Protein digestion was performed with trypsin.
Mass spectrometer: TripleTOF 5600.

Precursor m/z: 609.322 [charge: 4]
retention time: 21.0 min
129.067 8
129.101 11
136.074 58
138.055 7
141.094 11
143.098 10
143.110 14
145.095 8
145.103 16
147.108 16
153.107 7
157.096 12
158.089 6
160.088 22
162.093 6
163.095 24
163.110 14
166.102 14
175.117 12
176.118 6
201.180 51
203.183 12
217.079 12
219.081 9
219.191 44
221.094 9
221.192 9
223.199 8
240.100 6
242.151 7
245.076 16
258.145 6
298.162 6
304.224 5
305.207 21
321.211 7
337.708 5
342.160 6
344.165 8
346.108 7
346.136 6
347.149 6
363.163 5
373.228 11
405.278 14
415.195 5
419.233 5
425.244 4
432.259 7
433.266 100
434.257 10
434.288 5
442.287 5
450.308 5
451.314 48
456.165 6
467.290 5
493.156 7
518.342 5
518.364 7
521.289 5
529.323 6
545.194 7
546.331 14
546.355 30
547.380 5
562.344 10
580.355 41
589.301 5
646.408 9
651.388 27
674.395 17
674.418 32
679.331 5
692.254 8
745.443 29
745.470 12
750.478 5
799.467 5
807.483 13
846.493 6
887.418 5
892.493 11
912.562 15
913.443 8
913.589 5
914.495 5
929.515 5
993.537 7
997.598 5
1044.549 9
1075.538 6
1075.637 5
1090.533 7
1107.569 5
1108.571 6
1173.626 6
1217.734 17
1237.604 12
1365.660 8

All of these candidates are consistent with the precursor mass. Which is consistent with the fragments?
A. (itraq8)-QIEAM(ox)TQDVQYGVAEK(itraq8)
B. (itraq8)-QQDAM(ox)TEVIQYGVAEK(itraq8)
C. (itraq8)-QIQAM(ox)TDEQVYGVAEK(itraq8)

(itraq8)-QIQAM(ox)TDEQVYGVAEK(itraq8), candidate C. Matched b and y ions by option: 8 for A, 6 for B and 14 for C.

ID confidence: near certain, 99%
Peak labels: 451.314 y1 | 580.355 y2 | 651.388 y3 | 750.478 y4 | 807.483 y5 | 433.266 b1 | 546.355 b2 | 674.418 b3 | 745.443 b4 | 892.493 b5 | 993.537 b6 | 1108.571 b7 | 1237.604 b8 | 1365.660 b9 | 434.288 y1-17 | 562.344 y2-18 | 529.323 b2-17 | 1090.533 b7-18 | 405.278 a1 | 518.364 a2 | 646.408 a3 | 493.156 internal M(ox)TDE | 136.074 imm Y